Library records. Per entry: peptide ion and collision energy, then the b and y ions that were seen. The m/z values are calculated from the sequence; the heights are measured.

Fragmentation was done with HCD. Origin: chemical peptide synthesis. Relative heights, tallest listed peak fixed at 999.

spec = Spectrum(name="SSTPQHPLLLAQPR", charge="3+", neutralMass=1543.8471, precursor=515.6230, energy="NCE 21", m_z=[175.071, 175.119, 200.619, 236.137, 272.172, 276.119, 292.679, 349.221, 400.230, 424.717, 454.290, 471.267, 481.259, 522.819, 537.801, 573.319, 584.352, 586.849, 635.375, 637.349, 638.289, 685.899, 697.436, 729.415, 810.520, 848.426, 907.572, 961.510, 1044.631, 1074.594], I=[115, 2, 1, 10, 25, 30, 30, 11, 34, 6, 73, 98, 12, 54, 11, 8, 65, 30, 999, 2, 10, 384, 41, 35, 3, 6, 33, 9, 8, 1], ion=["b2", "y1", "y3^2", "y4^2", "y2", "b3", "y5^2", "y6^2", "y3", "b8^2", "y8^2", "y4", "b9^2", "y9^2", "b10^2", "b11^2", "y5", "y10^2", "y11^2", "b12^2", "b6", "y12^2", "y6", "y13^2", "y7", "b8", "y8", "b9", "y9", "b10"])

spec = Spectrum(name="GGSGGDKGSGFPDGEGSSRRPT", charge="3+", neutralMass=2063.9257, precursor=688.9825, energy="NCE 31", m_z=[115.050, 202.082, 217.118, 259.104, 316.125, 373.219, 380.707, 431.152, 473.739, 531.252, 559.247, 560.239, 579.779, 616.269, 653.313, 681.823, 703.301, 725.339, 753.850, 817.898, 875.411, 903.922, 907.390, 924.915, 932.433, 946.470, 1119.470, 1305.534], I=[16, 42, 208, 18, 31, 15, 219, 112, 999, 22, 96, 25, 141, 53, 35, 161, 58, 130, 686, 204, 54, 59, 108, 26, 49, 21, 168, 22], ion=["b2", "b3", "y2", "b4", "b5", "y3", "y7^2", "b6", "y9^2", "y10^2", "b7", "b13^2", "y11^2", "b8", "y12^2", "y13^2", "b9", "y14^2", "y15^2", "y16^2", "y17^2", "y18^2", "b11", "b20^2", "y19^2", "y9", "b13", "b15"])

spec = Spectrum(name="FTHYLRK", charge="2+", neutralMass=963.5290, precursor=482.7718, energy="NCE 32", m_z=[147.113, 249.123, 303.214, 358.714, 386.182, 409.238, 416.298, 579.361, 716.420, 817.468], I=[121, 66, 63, 999, 89, 367, 194, 603, 550, 77], ion=["y1", "b2", "y2", "y5^2", "b3", "y6^2", "y3", "y4", "y5", "y6"])

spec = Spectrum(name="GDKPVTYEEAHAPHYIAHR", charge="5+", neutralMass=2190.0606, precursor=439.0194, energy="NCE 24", m_z=[173.056, 175.119, 248.653, 299.663, 301.151, 312.178, 330.185, 367.862, 383.215, 391.541, 398.203, 398.714, 434.555, 447.241, 477.569, 482.759, 496.299, 497.272, 510.238, 531.923, 551.289, 565.606, 565.930, 586.807, 598.320, 598.629, 630.980, 651.329, 659.362, 715.850, 797.381, 847.905, 848.392, 893.474, 964.511], I=[135, 145, 40, 67, 40, 42, 91, 41, 322, 69, 126, 91, 109, 149, 390, 177, 259, 531, 19, 999, 178, 520, 396, 199, 186, 31, 137, 348, 248, 484, 41, 20, 49, 195, 37], ion=["b2", "y1", "y4^2", "b6^2", "b3", "y2", "y5^2", "y9^3", "y3", "y10^3", "b4", "y6^2", "y11^3", "y7^2", "y12^3", "y8^2", "y4", "b5", "b9^2", "y13^3", "y9^2", "y14^3", "b15^3", "y10^2", "b6", "y15^3", "y16^3", "y11^2", "y5", "y12^2", "y13^2", "y14^2", "b15^2", "y7", "y8"])

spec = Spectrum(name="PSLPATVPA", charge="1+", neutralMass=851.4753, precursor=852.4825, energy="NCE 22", m_z=[187.108, 286.176, 298.176, 387.224, 395.229, 466.266, 555.314, 567.314, 666.382, 668.398, 763.435], I=[6, 2, 12, 2, 7, 53, 148, 84, 999, 17, 18], ion=["y2", "y3", "b3", "y4", "b4", "b5", "y6", "b6", "b7", "y7", "b8"])

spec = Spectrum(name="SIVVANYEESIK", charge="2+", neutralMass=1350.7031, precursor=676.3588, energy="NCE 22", m_z=[147.113, 201.123, 260.197, 300.192, 347.229, 399.260, 470.297, 476.271, 477.232, 526.767, 576.301, 584.340, 605.314, 632.843, 747.404, 768.377, 876.446, 882.420, 953.457, 1005.489, 1052.526, 1092.521, 1151.594], I=[69, 716, 21, 775, 61, 286, 118, 53, 9, 66, 548, 23, 91, 12, 24, 130, 9, 432, 999, 19, 771, 5, 499], ion=["y1", "b2", "y2", "b3", "y3", "b4", "b5", "y4", "y8^2", "y9^2", "y10^2", "b6", "y5", "y11^2", "b7", "y6", "b8", "y7", "y8", "b9", "y9", "b10", "y10"])

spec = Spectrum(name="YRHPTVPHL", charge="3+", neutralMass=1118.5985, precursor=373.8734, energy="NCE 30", m_z=[132.102, 229.119, 269.161, 320.172, 328.169, 332.195, 366.214, 377.703, 400.724, 426.230, 457.231, 465.282, 478.775, 494.759, 566.330, 655.331, 663.382, 754.399], I=[234, 145, 359, 805, 212, 418, 999, 184, 15, 141, 702, 129, 20, 28, 180, 54, 57, 433], ion=["y1", "b3^2", "y2", "b2", "b5^2", "y6^2", "y3", "b6^2", "y7^2", "b7^2", "b3", "y4", "y8^2", "b8^2", "y5", "b5", "y6", "b6"])

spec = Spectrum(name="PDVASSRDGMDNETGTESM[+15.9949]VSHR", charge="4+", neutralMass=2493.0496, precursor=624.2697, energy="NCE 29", m_z=[175.119, 200.109, 213.087, 249.643, 312.155, 323.160, 366.677, 383.193, 399.210, 414.696, 431.198, 481.722, 498.278, 510.232, 557.257, 560.756, 566.240, 623.262, 625.278, 645.314, 682.299, 687.783, 704.629, 728.308, 732.346, 738.307, 761.331, 766.818, 799.673, 817.342, 861.388, 962.436, 1019.457, 1120.505], I=[111, 38, 587, 22, 202, 18, 193, 85, 288, 23, 52, 98, 179, 137, 22, 126, 90, 121, 999, 110, 74, 173, 195, 340, 271, 71, 311, 45, 271, 53, 110, 77, 95, 42], ion=["y1", "y3^2", "b2", "y4^2", "b3", "y5^2", "y6^2", "b4", "y3", "b8^2", "y7^2", "y8^2", "y4", "y9^2", "b6", "y10^2", "b11^2", "b12^2", "y11^2", "y5", "y12^2", "b13^2", "y19^3", "y20^3", "y6", "b14^2", "y21^3", "b15^2", "y22^3", "b16^2", "y7", "y8", "y9", "y10"])

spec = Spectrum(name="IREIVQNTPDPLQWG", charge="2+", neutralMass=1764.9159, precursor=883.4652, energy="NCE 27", m_z=[262.119, 270.192, 390.177, 399.235, 512.319, 583.812, 600.314, 611.388, 632.338, 688.880, 739.446, 752.910, 812.394, 845.949, 853.489, 913.441, 954.537, 1027.484, 1155.543, 1166.616, 1376.753, 1504.812], I=[408, 33, 187, 29, 137, 51, 385, 368, 122, 131, 196, 338, 303, 243, 208, 78, 610, 38, 51, 999, 505, 585], ion=["y2", "b2", "y3", "b3", "b4", "b10^2", "y5", "b5", "b11^2", "b12^2", "b6", "b13^2", "y7", "b14^2", "b7", "y8", "b8", "y9", "y10", "b10", "b12", "b13"])

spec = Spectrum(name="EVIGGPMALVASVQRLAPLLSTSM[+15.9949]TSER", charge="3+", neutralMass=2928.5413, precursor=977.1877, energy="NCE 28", m_z=[175.119, 229.118, 342.202, 391.194, 399.224, 414.182, 456.245, 619.308, 684.339, 755.376, 827.356, 853.449, 868.460, 902.983, 914.388, 946.499, 982.018, 1027.472, 1031.552, 1088.094, 1123.612, 1140.557, 1189.133, 1237.659, 1266.170, 1294.680, 1308.646, 1351.222, 1352.724, 1692.947], I=[154, 923, 90, 38, 45, 170, 89, 153, 37, 75, 45, 50, 56, 86, 126, 305, 717, 99, 701, 618, 437, 37, 115, 999, 358, 890, 74, 260, 148, 25], ion=["y1", "b2", "b3", "y3", "b4", "y7^2", "b5", "y11^2", "b7", "b8", "y7", "y15^2", "b9", "y16^2", "y8", "y17^2", "y18^2", "y9", "y19^2", "y20^2", "y21^2", "y10", "y22^2", "y23^2", "y24^2", "y25^2", "y12", "y26^2", "b14", "b17"])